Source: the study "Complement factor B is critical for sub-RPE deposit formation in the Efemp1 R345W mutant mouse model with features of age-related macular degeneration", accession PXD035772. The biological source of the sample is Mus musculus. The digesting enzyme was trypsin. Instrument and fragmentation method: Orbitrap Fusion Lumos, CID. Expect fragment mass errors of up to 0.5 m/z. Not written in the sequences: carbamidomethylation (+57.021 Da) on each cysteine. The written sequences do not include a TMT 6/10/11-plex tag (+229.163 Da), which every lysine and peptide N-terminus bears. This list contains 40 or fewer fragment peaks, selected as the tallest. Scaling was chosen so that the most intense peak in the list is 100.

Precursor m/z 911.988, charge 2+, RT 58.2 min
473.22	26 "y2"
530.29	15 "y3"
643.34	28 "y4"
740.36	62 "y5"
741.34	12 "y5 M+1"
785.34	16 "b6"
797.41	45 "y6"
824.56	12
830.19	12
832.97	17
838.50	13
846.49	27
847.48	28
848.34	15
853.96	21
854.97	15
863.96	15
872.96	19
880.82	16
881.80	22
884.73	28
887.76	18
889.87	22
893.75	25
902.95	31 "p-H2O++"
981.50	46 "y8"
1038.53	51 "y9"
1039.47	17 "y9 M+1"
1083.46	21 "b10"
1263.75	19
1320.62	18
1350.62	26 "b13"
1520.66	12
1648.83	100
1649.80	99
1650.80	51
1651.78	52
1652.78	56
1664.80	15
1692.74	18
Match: GP[Oxidation]SGP[Oxidation]QGPSGPP[Oxidation]GPK 0.65 / something unlisted 0.35
Precursor neutral mass: 1821.961 Da